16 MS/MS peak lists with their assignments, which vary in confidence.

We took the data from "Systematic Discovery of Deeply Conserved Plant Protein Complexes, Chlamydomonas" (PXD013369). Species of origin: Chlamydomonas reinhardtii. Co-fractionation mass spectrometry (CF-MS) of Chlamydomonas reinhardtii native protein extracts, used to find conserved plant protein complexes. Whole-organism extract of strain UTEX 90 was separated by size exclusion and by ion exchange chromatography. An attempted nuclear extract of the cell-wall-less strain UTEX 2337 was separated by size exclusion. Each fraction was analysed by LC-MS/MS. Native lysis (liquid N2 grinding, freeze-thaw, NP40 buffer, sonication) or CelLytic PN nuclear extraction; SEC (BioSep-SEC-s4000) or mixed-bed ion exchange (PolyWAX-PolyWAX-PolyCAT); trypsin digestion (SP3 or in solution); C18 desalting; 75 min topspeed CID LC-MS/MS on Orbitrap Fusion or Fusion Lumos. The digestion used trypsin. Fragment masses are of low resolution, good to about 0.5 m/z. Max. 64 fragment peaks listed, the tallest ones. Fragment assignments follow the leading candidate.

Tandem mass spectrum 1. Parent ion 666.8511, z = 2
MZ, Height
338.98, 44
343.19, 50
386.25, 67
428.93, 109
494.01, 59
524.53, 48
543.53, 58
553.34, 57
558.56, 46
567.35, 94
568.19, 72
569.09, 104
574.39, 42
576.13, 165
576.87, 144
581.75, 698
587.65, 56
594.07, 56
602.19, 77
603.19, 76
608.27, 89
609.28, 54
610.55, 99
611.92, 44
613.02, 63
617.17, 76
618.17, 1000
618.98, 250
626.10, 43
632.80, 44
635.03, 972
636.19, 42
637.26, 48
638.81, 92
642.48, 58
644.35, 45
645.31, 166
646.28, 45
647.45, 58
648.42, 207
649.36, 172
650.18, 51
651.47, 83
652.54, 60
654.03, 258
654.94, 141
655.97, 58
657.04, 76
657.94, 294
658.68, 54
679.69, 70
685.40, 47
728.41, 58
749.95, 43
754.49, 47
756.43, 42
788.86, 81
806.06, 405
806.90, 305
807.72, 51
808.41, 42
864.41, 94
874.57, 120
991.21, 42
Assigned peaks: y10²⁺ 610.55 | parent-H2O²⁺ 657.94 | b6 754.49 | y7 864.41
Leading candidate: LNQLERPSTM(+15.99)K
Certainty: about even, 50%

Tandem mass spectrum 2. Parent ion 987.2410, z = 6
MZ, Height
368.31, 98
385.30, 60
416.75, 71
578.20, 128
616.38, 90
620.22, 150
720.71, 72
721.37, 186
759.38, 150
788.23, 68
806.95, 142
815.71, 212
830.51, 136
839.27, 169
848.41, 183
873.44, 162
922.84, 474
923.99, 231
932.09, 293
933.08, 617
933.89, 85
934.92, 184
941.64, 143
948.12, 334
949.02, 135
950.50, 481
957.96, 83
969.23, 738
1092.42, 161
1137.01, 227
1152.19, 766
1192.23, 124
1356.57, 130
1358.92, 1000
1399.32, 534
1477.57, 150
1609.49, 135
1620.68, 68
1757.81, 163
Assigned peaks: none made
Leading candidate: unidentified

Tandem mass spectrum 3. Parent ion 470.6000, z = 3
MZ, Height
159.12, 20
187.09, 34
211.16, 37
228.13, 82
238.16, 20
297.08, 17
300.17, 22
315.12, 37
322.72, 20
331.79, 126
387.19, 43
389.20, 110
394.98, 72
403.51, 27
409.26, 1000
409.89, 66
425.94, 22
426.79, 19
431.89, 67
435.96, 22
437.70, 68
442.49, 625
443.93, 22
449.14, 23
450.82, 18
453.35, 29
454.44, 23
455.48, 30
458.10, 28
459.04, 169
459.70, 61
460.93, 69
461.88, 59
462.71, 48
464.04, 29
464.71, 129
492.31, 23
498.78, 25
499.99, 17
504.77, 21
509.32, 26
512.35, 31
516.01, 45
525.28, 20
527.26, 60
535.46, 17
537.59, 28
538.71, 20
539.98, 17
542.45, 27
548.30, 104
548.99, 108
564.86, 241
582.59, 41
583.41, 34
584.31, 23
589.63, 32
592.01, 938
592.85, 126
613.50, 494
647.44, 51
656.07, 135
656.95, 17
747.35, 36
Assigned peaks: b2 228.13 | b3 315.12 | y3 387.19 | y7²⁺ 442.49 | parent-H2O³⁺ 464.71 | b5 527.26 | y9²⁺ 548.30 | y10²⁺ 592.01 | y11²⁺ 656.07
Leading candidate: VQSPDKRPDVLR
Certainty: highly likely, 95%

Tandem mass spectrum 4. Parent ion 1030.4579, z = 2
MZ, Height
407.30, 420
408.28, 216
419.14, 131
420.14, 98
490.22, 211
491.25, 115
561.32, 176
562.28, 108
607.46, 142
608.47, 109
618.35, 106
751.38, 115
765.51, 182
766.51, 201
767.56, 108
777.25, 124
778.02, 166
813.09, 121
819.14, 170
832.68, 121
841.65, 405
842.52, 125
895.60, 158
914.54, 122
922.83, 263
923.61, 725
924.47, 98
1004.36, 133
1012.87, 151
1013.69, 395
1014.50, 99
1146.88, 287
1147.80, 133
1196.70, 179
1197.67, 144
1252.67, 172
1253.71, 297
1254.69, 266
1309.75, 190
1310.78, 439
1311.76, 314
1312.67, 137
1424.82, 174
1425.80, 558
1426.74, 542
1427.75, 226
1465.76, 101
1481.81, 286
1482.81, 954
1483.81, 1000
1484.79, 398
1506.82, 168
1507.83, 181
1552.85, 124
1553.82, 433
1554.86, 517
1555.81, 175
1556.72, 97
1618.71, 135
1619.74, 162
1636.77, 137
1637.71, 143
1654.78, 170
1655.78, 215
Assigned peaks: y3 407.30 | b4-H2O 419.14 | b5-H2O 490.22 | b6-H2O 561.32 | y5 607.46 | b7-H2O 618.35 | y7 765.51 | y12 1252.67 | y13 1309.75 | b17 1553.82 | b17 M+1 1554.86
Leading candidate: ESYGAAGNGGGDEEGTTVFIK isolated at M+1
Certainty: more likely than not, 70%

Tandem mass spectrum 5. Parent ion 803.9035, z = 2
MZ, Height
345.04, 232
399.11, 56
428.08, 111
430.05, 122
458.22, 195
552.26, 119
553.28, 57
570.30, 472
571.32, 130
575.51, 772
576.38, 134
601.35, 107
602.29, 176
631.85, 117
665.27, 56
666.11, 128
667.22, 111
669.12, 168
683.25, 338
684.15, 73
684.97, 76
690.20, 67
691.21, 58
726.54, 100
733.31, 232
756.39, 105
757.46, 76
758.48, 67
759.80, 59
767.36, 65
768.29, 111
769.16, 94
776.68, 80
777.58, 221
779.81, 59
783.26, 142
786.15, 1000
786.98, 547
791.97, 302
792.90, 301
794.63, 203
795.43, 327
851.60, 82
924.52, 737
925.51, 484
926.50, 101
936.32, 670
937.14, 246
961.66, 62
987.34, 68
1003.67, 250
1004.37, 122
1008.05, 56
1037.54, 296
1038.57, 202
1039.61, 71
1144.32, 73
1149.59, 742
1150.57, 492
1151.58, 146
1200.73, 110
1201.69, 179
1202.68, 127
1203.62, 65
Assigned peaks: b3 345.04 | b4 458.22 | y5-H2O 552.26 | y5 570.30 | y5 M+1 571.32 | y11²⁺ 575.51 | y12²⁺ 631.85 | b7-H2O 665.27 | b7 683.25 | b7 M+1 684.15 | y6 756.39 | y8 924.52 | y8 M+1 925.51 | b10 1037.54 | b10 M+1 1038.57 | y11 1149.59 | y11 M+1 1150.57
Leading candidate: DNDLPGAPAWPANLR
Certainty: more likely than not, 80%

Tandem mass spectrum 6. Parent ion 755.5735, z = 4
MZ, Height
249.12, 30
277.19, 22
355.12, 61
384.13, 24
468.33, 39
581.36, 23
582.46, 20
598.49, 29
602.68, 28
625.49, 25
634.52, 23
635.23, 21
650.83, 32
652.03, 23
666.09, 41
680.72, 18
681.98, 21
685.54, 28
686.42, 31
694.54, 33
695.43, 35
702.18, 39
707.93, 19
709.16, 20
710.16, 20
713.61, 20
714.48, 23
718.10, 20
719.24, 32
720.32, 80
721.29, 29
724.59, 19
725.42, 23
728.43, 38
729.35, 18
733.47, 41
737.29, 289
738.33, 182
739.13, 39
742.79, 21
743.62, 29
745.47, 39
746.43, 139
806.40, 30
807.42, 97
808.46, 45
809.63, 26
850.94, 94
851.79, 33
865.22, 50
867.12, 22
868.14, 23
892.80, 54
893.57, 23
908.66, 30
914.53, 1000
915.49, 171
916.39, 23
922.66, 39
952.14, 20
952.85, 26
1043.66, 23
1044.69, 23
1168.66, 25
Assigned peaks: none made
Leading candidate: unknown

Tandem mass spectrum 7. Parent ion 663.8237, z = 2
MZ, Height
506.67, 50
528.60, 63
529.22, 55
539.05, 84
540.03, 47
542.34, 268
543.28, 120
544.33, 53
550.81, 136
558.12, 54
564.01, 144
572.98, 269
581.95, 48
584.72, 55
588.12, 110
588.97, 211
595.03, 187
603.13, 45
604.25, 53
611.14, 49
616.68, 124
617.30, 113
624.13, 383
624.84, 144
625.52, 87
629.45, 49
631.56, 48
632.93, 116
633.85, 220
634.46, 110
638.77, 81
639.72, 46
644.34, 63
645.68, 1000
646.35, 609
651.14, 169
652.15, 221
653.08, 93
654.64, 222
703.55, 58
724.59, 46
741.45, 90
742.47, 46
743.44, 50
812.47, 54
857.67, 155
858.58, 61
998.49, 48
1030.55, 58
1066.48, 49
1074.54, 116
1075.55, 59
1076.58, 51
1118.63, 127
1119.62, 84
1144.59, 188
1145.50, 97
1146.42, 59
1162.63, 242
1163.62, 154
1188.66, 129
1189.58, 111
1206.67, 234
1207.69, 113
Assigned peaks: y5 588.12 | y6 645.68 | y11 1118.63 | y11 M+1 1119.62
Leading candidate: HASATDVGDGLQR
Certainty: less likely, 25%

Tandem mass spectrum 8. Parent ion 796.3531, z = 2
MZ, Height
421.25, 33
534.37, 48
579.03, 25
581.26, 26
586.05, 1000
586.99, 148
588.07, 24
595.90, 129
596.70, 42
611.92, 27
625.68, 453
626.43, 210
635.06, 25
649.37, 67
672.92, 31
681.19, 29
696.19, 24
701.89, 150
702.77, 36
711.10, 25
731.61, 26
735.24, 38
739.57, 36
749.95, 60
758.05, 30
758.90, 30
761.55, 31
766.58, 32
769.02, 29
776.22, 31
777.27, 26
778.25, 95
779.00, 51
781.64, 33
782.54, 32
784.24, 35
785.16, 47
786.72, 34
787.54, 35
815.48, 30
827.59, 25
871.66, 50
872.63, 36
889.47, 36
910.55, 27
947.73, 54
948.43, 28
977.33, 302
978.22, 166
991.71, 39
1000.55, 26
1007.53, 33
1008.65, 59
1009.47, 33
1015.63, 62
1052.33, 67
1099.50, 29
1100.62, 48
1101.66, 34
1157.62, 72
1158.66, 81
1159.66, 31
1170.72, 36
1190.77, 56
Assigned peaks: none made
Leading candidate: unassigned

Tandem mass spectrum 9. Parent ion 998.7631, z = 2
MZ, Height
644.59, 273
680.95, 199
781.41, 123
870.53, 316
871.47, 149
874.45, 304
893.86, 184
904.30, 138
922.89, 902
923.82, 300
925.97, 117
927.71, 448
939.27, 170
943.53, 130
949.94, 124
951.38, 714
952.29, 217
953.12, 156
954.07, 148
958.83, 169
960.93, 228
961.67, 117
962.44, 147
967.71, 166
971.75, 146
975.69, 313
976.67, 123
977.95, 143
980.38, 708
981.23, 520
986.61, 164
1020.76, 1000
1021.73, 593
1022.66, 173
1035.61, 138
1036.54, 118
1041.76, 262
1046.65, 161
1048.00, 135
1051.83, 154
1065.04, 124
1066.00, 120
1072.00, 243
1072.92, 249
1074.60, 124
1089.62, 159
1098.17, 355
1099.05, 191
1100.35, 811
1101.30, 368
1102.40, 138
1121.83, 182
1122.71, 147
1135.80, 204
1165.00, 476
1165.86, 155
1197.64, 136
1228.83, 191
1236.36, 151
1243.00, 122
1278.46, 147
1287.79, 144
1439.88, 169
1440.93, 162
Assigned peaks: none made
Leading candidate: unknown

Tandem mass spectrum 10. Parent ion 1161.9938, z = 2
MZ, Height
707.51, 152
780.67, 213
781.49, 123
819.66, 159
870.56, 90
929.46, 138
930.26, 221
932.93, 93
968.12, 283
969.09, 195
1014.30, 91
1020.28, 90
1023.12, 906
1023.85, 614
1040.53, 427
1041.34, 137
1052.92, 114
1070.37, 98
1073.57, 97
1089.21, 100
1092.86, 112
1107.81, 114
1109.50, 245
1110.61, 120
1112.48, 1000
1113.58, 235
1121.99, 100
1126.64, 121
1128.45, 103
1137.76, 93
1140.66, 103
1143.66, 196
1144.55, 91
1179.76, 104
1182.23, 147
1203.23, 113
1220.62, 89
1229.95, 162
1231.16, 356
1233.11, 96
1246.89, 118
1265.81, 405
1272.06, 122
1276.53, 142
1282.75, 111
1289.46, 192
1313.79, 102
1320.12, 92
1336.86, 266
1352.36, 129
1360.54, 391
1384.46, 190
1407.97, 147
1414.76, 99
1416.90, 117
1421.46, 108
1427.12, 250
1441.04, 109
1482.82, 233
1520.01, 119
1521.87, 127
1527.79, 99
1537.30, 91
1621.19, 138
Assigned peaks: none made
Leading candidate: not identified

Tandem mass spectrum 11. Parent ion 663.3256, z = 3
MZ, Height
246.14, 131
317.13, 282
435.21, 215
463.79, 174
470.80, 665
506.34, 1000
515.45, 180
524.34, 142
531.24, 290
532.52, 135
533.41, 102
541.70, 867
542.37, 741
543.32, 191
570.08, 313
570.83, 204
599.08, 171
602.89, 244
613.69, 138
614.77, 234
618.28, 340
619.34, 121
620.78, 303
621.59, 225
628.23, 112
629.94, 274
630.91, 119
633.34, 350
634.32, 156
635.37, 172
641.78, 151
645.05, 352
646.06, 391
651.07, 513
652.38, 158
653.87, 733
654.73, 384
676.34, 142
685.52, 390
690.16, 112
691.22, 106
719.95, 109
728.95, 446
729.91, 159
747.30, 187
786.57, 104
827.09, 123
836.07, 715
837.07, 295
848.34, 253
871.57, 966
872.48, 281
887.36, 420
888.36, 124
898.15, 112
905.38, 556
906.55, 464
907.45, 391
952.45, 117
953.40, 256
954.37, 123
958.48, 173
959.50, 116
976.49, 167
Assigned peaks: y2 246.14 | y3 317.13 | b11²⁺ 435.21 | b12²⁺ 470.80 | b13²⁺ 506.34 | y11²⁺ 524.34 | y5 531.24 | b14²⁺ 541.70 | b15²⁺ 570.08 | y6 618.28 | y6 M+1 619.34 | b16²⁺ 620.78 | y15²⁺ 645.05 | b17²⁺ 685.52 | b18-H2O²⁺ 719.95 | b18²⁺ 728.95 | y7 747.30 | b19²⁺ 786.57 | b20²⁺ 836.07 | y8 848.34 | b21²⁺ 871.57 | y9 905.38 | y10-H2O 958.48 | y10-H2O M+1 959.50 | y10 976.49
Leading candidate: RAAAAAADGGGAAAGTESDVAAR isolated at M+1
Certainty: highly likely, 90%

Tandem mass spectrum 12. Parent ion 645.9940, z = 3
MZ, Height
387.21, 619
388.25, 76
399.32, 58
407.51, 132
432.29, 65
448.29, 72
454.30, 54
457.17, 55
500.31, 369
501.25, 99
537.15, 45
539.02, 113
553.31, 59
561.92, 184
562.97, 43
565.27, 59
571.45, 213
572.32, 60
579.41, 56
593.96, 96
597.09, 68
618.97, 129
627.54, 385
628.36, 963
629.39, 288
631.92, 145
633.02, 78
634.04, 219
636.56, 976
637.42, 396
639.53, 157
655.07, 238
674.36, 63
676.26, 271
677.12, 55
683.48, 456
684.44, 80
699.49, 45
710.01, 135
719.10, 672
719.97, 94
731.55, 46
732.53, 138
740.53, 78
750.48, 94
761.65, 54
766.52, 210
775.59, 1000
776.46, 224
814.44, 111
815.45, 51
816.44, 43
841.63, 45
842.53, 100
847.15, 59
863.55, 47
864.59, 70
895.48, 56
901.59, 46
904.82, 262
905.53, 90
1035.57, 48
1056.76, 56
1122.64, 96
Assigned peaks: none made
Leading candidate: not identified

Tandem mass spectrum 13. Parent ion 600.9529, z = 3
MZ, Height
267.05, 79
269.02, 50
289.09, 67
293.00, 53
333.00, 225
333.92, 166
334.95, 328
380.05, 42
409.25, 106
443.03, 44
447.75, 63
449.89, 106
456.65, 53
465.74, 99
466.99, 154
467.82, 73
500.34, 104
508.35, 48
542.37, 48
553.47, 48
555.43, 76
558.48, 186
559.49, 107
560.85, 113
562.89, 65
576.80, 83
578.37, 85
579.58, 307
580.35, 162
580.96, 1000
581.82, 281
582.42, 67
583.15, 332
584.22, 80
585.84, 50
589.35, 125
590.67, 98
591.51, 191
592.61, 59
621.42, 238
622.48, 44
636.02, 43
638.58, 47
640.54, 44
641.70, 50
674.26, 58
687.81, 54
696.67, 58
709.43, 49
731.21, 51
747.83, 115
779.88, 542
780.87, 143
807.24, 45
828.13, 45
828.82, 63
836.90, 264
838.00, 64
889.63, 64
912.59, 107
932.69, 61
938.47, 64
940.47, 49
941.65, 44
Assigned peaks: y3 409.25 | y12³⁺ 449.89 | y9²⁺ 500.34 | b5 542.37 | y15³⁺ 558.48 | b11²⁺ 590.67 | y5 621.42 | y5 M+1 622.48 | y14²⁺ 779.88 | y15²⁺ 836.90 | b8 889.63 | y8 912.59
Leading candidate: KNPDSM(+15.99)LSPGHPDHPR
Certainty: highly likely, 95%

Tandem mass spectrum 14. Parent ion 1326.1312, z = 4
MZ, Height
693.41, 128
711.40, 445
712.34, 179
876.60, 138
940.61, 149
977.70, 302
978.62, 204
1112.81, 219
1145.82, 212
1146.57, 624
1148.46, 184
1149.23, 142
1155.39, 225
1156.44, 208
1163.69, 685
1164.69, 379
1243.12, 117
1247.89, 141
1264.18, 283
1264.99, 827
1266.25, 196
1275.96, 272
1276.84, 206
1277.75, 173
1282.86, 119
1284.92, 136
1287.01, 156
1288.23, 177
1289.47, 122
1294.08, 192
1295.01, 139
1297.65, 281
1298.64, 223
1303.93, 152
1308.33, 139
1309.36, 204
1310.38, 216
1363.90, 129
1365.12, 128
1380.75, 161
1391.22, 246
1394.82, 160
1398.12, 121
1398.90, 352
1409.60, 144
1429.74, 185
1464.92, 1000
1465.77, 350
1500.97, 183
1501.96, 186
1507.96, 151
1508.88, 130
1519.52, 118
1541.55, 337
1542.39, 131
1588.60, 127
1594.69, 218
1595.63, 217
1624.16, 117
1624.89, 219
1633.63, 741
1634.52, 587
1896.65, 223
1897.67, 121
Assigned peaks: none made
Leading candidate: unidentified

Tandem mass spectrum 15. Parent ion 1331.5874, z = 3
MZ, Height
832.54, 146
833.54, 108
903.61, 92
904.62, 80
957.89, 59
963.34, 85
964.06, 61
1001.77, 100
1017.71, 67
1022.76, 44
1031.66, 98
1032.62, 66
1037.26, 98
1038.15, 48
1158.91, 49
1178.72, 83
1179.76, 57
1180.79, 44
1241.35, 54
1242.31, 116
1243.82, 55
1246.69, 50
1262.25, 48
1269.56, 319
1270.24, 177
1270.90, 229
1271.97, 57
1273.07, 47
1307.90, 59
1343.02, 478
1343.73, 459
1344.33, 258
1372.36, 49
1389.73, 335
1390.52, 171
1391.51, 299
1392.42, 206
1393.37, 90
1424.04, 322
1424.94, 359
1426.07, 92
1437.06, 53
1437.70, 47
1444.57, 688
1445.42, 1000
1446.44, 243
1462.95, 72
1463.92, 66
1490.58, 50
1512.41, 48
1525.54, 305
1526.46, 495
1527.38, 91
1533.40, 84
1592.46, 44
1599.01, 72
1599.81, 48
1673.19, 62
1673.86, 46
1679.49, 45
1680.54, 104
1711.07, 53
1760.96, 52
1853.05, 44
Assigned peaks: none made
Leading candidate: no confident match

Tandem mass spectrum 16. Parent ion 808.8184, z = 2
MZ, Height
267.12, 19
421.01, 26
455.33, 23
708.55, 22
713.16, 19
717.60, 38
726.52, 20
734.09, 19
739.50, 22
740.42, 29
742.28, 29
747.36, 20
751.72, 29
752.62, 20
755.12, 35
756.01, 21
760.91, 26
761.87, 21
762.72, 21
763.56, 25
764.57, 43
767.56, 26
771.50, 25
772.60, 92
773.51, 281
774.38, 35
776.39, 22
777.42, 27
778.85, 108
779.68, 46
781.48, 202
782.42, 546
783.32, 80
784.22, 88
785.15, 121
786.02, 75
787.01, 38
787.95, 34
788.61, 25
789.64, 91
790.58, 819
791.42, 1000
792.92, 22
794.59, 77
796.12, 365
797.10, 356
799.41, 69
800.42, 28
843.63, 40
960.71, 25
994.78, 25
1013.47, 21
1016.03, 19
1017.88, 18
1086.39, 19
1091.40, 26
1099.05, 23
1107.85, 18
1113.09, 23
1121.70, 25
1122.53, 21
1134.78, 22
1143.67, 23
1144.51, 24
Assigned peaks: none made
Leading candidate: none found